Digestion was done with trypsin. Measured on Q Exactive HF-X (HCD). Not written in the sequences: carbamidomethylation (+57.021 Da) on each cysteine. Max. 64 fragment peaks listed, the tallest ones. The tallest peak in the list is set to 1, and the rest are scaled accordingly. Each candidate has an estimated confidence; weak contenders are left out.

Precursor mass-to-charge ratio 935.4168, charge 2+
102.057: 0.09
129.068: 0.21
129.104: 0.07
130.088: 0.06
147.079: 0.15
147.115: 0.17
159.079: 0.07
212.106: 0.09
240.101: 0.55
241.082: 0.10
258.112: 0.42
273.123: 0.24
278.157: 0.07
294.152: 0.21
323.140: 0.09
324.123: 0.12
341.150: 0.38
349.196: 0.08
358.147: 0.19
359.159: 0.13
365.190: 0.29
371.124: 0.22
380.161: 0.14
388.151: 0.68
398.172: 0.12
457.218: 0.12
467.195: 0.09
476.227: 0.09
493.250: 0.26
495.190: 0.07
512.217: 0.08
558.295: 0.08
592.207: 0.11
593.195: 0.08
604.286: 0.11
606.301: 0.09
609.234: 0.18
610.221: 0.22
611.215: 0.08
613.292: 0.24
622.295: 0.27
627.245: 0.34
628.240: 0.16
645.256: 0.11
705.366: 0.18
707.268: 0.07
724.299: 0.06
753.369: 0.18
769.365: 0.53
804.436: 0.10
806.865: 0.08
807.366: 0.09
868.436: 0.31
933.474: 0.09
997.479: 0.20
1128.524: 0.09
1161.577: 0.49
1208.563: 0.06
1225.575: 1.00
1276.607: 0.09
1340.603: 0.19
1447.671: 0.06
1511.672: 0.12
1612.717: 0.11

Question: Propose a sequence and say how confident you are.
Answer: EQTGNDPMEVFEQAM[Oxidation]K
Reliability: confident
Also possible: n/a

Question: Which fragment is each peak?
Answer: [(147.115, "y1 +K"), (294.152, "y2 +M[Oxidation]"), (365.190, "y3 +A"), (493.250, "y4 +Q"), (622.295, "y5 +E"), (769.365, "y6 +F"), (868.436, "y7 +V"), (997.479, "y8 +E"), (1128.524, "y9 +M"), (1225.575, "y10 +P"), (613.292, "y10(2+)"), (1340.603, "y11 +D"), (1511.672, "y13 +GN"), (1612.717, "y14 +T"), (806.865, "y14(2+)"), (258.112, "b2 +EQ"), (359.159, "b3 +T"), (645.256, "b6 +GND"), (129.104, "y1-H2O"), (130.088, "y1-NH3"), (476.227, "y4-NH3"), (558.295, "y5-CH4SO"), (604.286, "y5-H2O"), (705.366, "y6-CH4SO"), (804.436, "y7-CH4SO"), (933.474, "y8-CH4SO"), (1161.577, "y10-CH4SO"), (1276.607, "y11-CH4SO"), (1447.671, "y13-CH4SO"), (240.101, "b2-H2O"), (241.082, "b2-NH3"), (341.150, "b3-H2O"), (398.172, "b4-H2O"), (512.217, "b5-H2O"), (627.245, "b6-H2O"), (724.299, "b7-H2O"), (102.057, "a1"), (159.079, "int. TG"), (273.123, "int. TGN"), (358.147, "int. PME"), (388.151, "int. TGND"), (457.218, "int. PMEV"), (807.366, "y14(2+) isotope")]

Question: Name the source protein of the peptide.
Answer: Small ribosomal subunit protein uS7 (rpsG, A0A2R7ZTN1, Carnobacterium divergens), residues 52 to 67.